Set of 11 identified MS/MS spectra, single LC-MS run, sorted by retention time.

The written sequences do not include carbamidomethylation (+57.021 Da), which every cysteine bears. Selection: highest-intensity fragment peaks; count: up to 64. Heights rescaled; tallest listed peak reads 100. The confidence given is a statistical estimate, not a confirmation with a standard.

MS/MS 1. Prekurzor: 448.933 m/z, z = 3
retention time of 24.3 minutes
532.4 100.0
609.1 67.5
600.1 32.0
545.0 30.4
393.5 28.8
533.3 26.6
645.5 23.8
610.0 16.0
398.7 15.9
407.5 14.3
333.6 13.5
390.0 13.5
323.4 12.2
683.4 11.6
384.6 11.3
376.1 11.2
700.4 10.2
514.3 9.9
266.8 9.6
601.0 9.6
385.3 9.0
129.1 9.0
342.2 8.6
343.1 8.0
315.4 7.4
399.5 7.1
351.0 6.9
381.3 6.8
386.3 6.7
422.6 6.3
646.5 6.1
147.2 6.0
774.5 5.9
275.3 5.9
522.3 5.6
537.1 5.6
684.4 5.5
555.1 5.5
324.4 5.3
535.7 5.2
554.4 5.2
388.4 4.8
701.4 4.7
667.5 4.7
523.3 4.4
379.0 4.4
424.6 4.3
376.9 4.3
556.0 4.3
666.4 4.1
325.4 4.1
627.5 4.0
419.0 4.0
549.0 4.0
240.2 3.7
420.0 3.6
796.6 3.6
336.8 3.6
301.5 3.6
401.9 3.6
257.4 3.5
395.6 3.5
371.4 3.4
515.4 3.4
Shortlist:
1. KKADQEISGLKK (confidence 99%)
Peak assignments:
147.2: y1
275.3: y2
532.4: y5
266.8: y5++
645.5: y6
323.4: y6++
774.5: y7
545.0: y10++
609.1: y11++
700.4: b6
407.5: b7++
600.1: b11++
514.3: y5-H2O
240.2: b2-NH3
129.1: y1-H2O or b2++
533.3: y5 M+1
646.5: y6 M+1
701.4: b6 M+1

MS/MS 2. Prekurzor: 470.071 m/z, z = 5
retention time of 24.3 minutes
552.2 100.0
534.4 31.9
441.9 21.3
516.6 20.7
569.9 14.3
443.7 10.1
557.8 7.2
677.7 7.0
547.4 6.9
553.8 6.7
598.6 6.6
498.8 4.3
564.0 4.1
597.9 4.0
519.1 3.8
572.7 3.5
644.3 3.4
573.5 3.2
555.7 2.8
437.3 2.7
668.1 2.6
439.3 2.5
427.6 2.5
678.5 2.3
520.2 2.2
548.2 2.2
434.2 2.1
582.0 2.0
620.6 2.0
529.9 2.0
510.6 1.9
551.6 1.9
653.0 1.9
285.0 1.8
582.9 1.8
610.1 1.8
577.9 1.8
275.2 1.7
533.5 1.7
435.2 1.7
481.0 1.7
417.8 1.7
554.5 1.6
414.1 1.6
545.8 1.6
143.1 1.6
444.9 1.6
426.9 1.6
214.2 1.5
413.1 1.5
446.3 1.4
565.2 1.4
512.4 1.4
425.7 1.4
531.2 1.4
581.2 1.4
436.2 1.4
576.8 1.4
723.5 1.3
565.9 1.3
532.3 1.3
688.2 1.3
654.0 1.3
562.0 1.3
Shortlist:
1. AAAAAAKPAAAKPAAAKPAAASKDAGK (confidence 99%)
Peak assignments:
677.7: y15++
534.4: b19+++

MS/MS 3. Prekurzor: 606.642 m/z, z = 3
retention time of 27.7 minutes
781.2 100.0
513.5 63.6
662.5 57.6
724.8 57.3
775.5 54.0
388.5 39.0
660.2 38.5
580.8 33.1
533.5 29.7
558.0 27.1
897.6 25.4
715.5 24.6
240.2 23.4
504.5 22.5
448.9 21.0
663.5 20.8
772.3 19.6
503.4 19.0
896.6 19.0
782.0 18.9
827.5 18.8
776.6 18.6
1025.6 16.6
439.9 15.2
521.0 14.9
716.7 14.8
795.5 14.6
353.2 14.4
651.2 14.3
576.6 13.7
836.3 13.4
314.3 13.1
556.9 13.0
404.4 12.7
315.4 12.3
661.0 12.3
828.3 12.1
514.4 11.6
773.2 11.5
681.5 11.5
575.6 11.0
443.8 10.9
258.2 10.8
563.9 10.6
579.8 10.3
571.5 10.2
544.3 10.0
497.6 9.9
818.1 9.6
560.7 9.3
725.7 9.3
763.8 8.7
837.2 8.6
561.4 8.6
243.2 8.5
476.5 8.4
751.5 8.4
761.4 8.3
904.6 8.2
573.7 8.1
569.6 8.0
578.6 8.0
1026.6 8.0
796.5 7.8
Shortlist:
1. EQLEKANTELEEKEK (confidence 99%)
Peak assignments:
404.4: y3
533.5: y4
662.5: y5
775.5: y6
388.5: y6++
904.6: y7
503.4: y8++
560.7: y9++
660.2: y11++
724.8: y12++
781.2: y13++
258.2: b2
240.2: b2-H2O
353.2: b3-H2O
681.5: b6-H2O
513.5: b9-H2O++
772.3: b13++ or y13-H2O++
663.5: y5 M+1
776.6: y6 M+1

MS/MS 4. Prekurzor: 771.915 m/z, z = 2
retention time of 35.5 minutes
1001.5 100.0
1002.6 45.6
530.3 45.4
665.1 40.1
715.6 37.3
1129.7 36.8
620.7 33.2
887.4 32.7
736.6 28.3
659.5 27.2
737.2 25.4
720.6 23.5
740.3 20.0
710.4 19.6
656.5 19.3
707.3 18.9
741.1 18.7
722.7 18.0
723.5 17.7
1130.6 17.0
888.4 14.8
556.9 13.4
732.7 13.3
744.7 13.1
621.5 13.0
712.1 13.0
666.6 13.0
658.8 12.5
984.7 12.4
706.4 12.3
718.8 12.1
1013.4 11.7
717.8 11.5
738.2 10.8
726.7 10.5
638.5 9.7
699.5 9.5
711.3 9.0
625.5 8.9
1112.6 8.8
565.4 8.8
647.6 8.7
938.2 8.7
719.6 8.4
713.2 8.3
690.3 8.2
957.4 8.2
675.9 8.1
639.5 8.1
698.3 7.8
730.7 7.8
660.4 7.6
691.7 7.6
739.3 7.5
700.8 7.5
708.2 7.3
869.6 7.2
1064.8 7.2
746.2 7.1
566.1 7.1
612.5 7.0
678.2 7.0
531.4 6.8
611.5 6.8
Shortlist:
1. LTAQKNDLENQLR (confidence 99%)
Peak assignments:
530.3: y4
659.5: y5
887.4: y7
1001.5: y8
1129.7: y9
565.4: y9++
665.1: y11++
715.6: y12++
869.6: y7-H2O
1112.6: y9-NH3
638.5: b6-H2O
531.4: y4 M+1
660.4: y5 M+1
888.4: y7 M+1
1002.6: y8 M+1
1130.6: y9 M+1

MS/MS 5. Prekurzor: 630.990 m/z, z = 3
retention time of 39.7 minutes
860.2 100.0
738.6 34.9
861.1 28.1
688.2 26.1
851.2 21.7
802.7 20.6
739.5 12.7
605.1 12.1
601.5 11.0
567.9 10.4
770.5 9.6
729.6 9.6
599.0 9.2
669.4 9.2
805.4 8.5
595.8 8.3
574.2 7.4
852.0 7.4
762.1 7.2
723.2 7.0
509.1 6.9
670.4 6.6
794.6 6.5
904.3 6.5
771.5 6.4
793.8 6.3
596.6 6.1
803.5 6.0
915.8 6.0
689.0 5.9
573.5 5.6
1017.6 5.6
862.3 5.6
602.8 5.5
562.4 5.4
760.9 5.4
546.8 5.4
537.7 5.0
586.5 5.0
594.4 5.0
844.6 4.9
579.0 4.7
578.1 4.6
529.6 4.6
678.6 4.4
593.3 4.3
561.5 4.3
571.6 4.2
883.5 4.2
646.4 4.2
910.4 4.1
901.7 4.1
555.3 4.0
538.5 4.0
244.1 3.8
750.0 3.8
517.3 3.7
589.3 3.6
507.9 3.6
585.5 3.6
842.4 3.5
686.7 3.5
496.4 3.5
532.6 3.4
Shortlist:
1. ATDQTFSEKLTNTHLGK (confidence 99%)
Peak assignments:
555.3: y5
669.4: y6
770.5: y7
883.5: y8
688.2: y12++
738.6: y13++
802.7: y14++
860.2: y15++
910.4: y16++
517.3: b5
844.6: b15++
729.6: y13-H2O++
851.2: y15-H2O++
601.5: y16-H2O+++

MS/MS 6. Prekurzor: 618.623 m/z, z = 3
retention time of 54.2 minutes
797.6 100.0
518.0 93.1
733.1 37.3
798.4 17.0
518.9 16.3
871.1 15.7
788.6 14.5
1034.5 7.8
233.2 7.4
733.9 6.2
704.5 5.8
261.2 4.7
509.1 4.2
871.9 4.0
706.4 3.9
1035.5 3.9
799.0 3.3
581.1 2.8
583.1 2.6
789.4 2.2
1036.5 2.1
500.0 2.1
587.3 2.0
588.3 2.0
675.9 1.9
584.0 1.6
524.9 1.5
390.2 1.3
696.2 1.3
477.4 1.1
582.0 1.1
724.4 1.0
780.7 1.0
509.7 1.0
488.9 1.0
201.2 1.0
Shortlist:
1. LFEGGWDEISKDSNEK (confidence 99%)
Peak assignments:
583.1: y10++
704.5: y12++
797.6: y14++
871.1: y15++
581.1: y15+++
261.2: b2
788.6: y14-H2O++
233.2: a2
733.1: y13++ or b13++

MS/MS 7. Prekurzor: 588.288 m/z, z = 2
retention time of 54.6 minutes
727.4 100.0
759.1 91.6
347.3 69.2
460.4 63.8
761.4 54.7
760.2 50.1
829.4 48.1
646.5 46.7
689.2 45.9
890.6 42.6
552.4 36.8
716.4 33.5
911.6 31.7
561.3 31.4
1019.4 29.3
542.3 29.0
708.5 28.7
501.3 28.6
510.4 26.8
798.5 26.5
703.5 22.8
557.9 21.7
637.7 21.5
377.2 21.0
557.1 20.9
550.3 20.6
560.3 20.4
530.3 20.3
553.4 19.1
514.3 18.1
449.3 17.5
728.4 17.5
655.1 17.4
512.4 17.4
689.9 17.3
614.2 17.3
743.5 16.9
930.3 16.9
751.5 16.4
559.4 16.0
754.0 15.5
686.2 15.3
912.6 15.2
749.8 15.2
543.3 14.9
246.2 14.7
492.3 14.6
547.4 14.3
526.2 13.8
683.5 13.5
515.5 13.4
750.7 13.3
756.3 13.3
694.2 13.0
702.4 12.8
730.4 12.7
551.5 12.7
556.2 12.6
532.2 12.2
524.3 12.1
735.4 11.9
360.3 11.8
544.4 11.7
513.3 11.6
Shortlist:
1. GVEEDWLTAR (confidence 99%)
Peak assignments:
246.2: y2
347.3: y3
460.4: y4
646.5: y5
761.4: y6
890.6: y7
1019.4: y8
510.4: y8++
530.3: b5
716.4: b6
829.4: b7
512.4: b5-H2O

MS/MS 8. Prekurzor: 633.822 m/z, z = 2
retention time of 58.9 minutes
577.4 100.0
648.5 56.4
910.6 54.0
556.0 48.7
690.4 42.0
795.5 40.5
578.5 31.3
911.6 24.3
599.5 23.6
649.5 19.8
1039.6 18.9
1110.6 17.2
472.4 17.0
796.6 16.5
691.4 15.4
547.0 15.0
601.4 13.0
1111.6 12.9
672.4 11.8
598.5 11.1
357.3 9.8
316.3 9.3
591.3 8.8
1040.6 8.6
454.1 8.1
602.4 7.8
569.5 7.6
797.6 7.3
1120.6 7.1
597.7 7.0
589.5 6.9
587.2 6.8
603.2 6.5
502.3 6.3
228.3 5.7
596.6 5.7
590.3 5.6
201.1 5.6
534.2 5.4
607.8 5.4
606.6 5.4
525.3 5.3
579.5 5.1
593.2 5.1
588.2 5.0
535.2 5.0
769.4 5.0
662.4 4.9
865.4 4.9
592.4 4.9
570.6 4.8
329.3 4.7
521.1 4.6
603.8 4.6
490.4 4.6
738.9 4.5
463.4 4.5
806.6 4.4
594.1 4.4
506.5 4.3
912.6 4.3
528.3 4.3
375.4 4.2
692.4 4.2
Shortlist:
1. GVAEDFAPSFVK (confidence 99%)
Peak assignments:
577.4: y5
648.5: y6
795.5: y7
910.6: y8
1039.6: y9
1110.6: y10
556.0: y10++
357.3: b4
472.4: b5
690.4: b7
1120.6: b11
375.4: y3-H2O
463.4: y4-NH3
547.0: y10-H2O++
454.1: b5-H2O
601.4: b6-H2O
672.4: b7-H2O
769.4: b8-H2O
329.3: a4
591.3: a6
662.4: a7
578.5: y5 M+1
649.5: y6 M+1
691.4: b7 M+1
796.6: y7 M+1
911.6: y8 M+1
1040.6: y9 M+1
1111.6: y10 M+1

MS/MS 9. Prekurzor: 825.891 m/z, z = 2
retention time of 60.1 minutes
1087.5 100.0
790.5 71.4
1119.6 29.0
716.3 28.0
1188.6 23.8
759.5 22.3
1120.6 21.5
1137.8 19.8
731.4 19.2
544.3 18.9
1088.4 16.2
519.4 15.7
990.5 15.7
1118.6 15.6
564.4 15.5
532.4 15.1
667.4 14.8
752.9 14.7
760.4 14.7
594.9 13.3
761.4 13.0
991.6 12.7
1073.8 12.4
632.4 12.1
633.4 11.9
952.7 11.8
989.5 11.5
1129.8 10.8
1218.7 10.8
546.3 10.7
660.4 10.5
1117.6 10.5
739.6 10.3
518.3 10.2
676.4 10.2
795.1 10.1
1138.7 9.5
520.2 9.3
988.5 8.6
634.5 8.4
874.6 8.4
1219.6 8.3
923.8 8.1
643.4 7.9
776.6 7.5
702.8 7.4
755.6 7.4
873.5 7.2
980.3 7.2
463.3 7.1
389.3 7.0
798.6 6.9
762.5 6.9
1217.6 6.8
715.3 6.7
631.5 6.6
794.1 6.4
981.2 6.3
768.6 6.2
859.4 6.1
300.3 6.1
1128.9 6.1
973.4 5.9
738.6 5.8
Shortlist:
1. DLAYTPCVAQGWGGR (confidence 99%)
Peak assignments:
532.4: y5
660.4: y6
731.4: y7
990.5: y9
1087.5: y10
544.3: y10++
1188.6: y11
594.9: y11++
676.4: y12++
768.6: y14++
300.3: b3
463.3: b4
564.4: b5
1119.6: b10
546.3: b5-H2O
1088.4: y10 M+1
1120.6: b10 M+1

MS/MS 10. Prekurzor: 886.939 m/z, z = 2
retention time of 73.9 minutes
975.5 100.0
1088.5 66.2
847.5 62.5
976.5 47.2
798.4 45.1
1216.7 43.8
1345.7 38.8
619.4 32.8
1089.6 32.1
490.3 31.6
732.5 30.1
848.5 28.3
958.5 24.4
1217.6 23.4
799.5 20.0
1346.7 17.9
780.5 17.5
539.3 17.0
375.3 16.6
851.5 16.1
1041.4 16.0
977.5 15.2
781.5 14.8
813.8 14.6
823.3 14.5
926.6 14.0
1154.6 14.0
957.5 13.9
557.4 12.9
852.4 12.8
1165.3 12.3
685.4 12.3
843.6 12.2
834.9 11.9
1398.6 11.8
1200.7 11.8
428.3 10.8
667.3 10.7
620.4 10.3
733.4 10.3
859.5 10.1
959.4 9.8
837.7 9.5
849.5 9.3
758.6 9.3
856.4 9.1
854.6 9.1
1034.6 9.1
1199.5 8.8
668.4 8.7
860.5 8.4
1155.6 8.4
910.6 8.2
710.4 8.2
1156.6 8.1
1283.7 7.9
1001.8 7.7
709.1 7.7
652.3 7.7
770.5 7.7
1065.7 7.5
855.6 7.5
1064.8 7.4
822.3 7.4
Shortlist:
1. GAEGLEQIQDLEDSLR (confidence 99%)
Peak assignments:
375.3: y3
490.3: y4
619.4: y5
732.5: y6
847.5: y7
975.5: y8
1088.5: y9
1216.7: y10
1345.7: y11
758.6: y13++
428.3: b5
557.4: b6
685.4: b7
798.4: b8
926.6: b9
1041.4: b10
1154.6: b11
1283.7: b12
1398.6: b13
957.5: y8-H2O
958.5: y8-NH3
539.3: b6-H2O
667.3: b7-H2O
770.5: a8
620.4: y5 M+1
733.4: y6 M+1
799.5: b8 M+1
848.5: y7 M+1
959.4: y8-NH3 M+1
976.5: y8 M+1
1089.6: y9 M+1
1155.6: b11 M+1
1217.6: y10 M+1
1346.7: y11 M+1

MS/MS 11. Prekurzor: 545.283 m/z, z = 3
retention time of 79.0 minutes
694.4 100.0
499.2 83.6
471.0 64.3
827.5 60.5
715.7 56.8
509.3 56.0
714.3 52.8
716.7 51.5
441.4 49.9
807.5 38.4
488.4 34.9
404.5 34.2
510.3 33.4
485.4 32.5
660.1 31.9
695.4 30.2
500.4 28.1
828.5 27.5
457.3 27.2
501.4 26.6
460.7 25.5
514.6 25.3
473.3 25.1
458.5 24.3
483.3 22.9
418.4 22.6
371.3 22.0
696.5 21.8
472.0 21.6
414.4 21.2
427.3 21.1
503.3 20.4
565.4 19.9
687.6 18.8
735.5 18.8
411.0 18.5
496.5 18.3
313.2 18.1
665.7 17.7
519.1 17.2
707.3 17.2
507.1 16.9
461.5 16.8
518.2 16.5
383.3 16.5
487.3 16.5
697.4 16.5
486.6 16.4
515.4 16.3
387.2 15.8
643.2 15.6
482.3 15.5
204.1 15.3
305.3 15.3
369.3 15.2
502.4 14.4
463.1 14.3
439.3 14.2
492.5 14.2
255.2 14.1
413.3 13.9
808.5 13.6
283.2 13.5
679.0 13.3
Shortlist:
1. NQIDTAALIEM[+15.9949]LTGK (confidence 90%)
Peak assignments:
204.1: y2
305.3: y3
418.4: y4
565.4: y5
694.4: y6
807.5: y7
404.5: y7++
460.7: y8++
496.5: y9++
714.3: b7
827.5: b8
414.4: b8++
471.0: b9++
695.4: y6 M+1
808.5: y7 M+1
828.5: b8 M+1

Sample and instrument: Material from Drosophila melanogaster was analysed. Recorded for this sample: material: brain (adult neurons); genotype: elavGS-driven polyPR (90-100 repeats) with GSTAP tag; treatment: bait: polyPR; extract: tandem affinity purification (GSTAP). The peptides come from proteins digested with trypsin. Instrument used: LTQ Orbitrap Velos. Fragmentation used: CID. Fragment tolerance: 0.5 m/z.